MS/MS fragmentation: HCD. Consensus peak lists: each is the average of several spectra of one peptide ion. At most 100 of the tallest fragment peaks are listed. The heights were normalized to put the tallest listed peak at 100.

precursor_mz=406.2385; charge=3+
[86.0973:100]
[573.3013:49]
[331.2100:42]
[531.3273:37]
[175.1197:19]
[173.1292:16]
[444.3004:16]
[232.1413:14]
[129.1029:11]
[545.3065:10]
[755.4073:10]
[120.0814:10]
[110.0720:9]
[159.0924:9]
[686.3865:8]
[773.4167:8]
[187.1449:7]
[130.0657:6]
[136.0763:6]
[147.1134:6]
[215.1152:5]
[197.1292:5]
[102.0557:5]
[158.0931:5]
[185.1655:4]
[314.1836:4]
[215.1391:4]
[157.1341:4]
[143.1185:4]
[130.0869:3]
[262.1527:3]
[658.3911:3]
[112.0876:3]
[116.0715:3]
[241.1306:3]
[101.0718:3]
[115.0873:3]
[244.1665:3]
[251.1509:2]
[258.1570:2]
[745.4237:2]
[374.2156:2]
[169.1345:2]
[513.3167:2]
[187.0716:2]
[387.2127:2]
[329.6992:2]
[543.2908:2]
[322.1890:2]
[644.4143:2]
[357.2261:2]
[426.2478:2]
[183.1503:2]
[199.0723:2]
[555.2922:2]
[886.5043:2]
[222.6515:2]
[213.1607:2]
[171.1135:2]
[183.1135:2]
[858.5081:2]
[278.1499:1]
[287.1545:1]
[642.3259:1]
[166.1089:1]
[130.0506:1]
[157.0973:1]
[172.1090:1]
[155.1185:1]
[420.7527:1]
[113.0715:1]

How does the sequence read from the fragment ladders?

The uncharged mass of the precursor at m/z 406.2385 (3+) is 1215.694 Da.

y series, read from the C-terminus, starting from water plus a proton (19.018):
y1 175.1197: +156.1019 = R
y2 232.1413: +57.0216 = G
y3 331.2100: +99.0687 = V
y5 531.3273: +200.1173 = a gap that could be L/I + S, or T + V
y6 644.4143: +113.0870 = L/I
Beyond the last y ion, up to the whole peptide (MH+): 572.29 = a gap of unknown composition

b-ion ladder, read starting at the N-terminus, from a single proton (1.007):
b2 258.1570: +257.1497 = a gap that could be E + K, or R + T
b3 357.2261: +99.0691 = V
b5 573.3013: +216.0752 = a gap that could be C + L/I, or D + T, or E + S
b6 686.3865: +113.0852 = L/I
b7 773.4167: +87.0302 = S
b8 886.5043: +113.0876 = L/I
The last b ion falls 312.19 short of MH+ minus water, which corresponds to a mass that would fit R + R

These singly charged ions give only part of the sequence: (257.1497 Da)V(216.0752 Da)LSLVGR. L = Leu or Ile.

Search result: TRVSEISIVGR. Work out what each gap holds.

Gap 257.1497 -> TR (257.149)
Gap 216.0752 -> SE (216.075)
The whole peptide comes to 1215.694 Da, against 1215.694 measured.

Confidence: 0.99
Peak labels:
86.0973,immonium L/I
102.0557,immonium E
112.0876,immonium R-NH3
129.1029,VG-CO internal
157.0973,VG internal
158.0931,y1-NH3
166.1089,y3++
175.1197,y1
185.1655,IV-CO internal
213.1607,IV internal
215.1152,y2-NH3
222.6515,y4++
232.1413,y2
241.1306,b2-NH3
258.1570,b2
278.1499,b5-H2O++
287.1545,b5++
314.1836,y3-NH3
331.2100,y3
357.2261,b3
387.2127,b7++
426.2478,b4-H2O
513.3167,y5-H2O
531.3273,y5
545.3065,a5
555.2922,b5-H2O
573.3013,b5
644.4143,y6
658.3911,a6
686.3865,b6
745.4237,a7
755.4073,b7-H2O
773.4167,b7
858.5081,a8
886.5043,b8